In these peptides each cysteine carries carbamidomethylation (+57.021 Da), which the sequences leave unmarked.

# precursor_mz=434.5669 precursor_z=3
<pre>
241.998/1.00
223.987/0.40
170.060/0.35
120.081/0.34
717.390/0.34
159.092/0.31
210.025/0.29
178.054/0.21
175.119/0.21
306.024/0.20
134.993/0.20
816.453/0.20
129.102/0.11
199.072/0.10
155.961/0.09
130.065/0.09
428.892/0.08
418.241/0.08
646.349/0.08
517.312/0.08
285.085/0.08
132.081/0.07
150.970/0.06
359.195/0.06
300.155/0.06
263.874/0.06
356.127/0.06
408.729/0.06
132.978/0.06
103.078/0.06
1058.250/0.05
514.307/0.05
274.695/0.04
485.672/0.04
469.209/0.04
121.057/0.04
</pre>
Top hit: WDAIVAEVKDR, 0.99
Mods: none
Elemental formula: C58H92N16O18
Explained intensity: 27%
Cleavages seen: 6 of 10
Protein match: Utrophin (UTRN, P46939)
Measured neutral mass: 1300.679 Da
Labelled peaks:
immonium W 159.092
y1 175.119
internal DAI 300.155
y6^2 359.195
y7^2 408.729
y3 418.241
p-17^3 428.892
y4 517.312
y5 646.349
y6 717.390
y7 816.453

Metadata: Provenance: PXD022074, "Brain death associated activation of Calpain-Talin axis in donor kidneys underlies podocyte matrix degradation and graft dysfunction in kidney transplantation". The sample was taken from Homo sapiens. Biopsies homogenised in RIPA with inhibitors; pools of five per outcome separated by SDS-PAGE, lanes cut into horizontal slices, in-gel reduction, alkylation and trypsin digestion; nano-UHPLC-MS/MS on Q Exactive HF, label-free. Recorded for this sample: run type: fraction series; material: kidney cortex biopsy, pooled; fraction: gel slice 03. Proteins were proteolysed with trypsin. The experiment used Q Exactive HF as its mass spectrometer.